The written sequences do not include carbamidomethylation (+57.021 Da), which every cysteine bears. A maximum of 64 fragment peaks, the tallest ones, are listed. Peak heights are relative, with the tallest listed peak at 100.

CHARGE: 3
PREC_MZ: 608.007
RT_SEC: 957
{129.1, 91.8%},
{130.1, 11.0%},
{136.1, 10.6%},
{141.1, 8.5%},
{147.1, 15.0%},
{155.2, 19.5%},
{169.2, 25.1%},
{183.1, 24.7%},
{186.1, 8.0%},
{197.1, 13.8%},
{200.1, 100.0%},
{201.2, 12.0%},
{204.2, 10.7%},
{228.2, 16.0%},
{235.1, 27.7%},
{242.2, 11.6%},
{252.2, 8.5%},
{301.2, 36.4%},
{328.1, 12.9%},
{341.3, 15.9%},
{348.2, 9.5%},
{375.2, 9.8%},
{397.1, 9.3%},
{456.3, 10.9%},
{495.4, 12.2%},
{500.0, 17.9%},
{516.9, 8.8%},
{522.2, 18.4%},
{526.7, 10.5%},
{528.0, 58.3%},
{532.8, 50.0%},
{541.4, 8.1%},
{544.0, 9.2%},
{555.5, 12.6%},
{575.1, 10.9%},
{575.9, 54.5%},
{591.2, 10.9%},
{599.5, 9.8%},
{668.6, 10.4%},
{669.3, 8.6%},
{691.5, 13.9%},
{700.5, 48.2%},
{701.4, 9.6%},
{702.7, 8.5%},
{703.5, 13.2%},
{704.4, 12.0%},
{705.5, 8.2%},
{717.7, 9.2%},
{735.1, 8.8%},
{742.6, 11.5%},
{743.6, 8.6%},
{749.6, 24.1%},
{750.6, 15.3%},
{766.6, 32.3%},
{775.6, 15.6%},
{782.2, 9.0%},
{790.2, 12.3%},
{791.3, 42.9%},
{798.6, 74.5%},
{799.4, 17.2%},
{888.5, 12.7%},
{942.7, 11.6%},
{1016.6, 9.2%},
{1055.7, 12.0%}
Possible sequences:
  LKPHINVGTIGHVDHGK (very high, 99%)
PTMs: none
Molecular formula: C81H132N26O22
Monoisotopic mass: 1821.0009 Da
Matched intensity: 26%
Backbone bonds with an ion: 9 of 16
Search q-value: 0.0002
Protein match: Elongation factor Tu (tuf, O31297)
Identified fragments: 129.1 y1-H2O | 147.1 y1 | 204.2 y2 | 242.2 b2 | 341.3 y3 | 456.3 y4 | 528.0 y15(3+) | 555.5 y5 | 703.5 b6 | 742.6 y14(2+) | 749.6 y7 | 750.6 y7 M+1 | 791.3 y15(2+)

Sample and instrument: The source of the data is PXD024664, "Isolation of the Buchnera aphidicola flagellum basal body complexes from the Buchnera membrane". Origin (species): Buchnera aphidicola str. APS (Acyrthosiphon pisum). The peptides come from proteins digested with trypsin. Note that the instrument was Orbitrap Fusion. Expect fragment mass errors of up to 0.5 m/z.